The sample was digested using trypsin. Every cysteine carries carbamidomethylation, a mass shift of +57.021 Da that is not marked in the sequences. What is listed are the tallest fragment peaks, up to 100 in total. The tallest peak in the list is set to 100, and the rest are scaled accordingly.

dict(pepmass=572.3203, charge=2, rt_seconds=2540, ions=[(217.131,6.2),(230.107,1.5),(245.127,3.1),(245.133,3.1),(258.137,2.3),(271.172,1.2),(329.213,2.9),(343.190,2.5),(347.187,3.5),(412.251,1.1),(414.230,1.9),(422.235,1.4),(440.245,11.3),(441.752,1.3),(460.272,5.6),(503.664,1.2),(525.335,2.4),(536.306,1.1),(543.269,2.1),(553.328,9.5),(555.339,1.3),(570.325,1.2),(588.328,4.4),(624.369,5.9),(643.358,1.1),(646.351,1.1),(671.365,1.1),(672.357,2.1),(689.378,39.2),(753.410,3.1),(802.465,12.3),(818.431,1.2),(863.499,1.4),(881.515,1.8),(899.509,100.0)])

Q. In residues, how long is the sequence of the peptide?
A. It contains 10 residues.

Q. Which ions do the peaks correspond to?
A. 899.509 [y8] | 689.378 [y6] | 802.465 [y7] | 440.245 [int(PITQ)] | 553.328 [int(PITQI)] | 217.131 [a2] | 624.369 [int(PITQIA)] | 460.272 [y4] | 588.328 [y5] | 347.187 [y3] | 245.133 [b2] | 258.137 [y2-H2O] | 672.357 [y6-NH3] | 414.230 [int(TQIA)] | 881.515 [y8-H2O] | 441.752 [y8-NH3++] | 570.325 [y5-H2O] | 671.365 [y6-H2O]

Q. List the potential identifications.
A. MLPITQIAEK 0.99

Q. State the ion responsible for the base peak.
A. The ion y8 accounts for m/z 899.509: the last 8 residues (PITQIAEK), charge 1+.

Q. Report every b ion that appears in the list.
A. b2.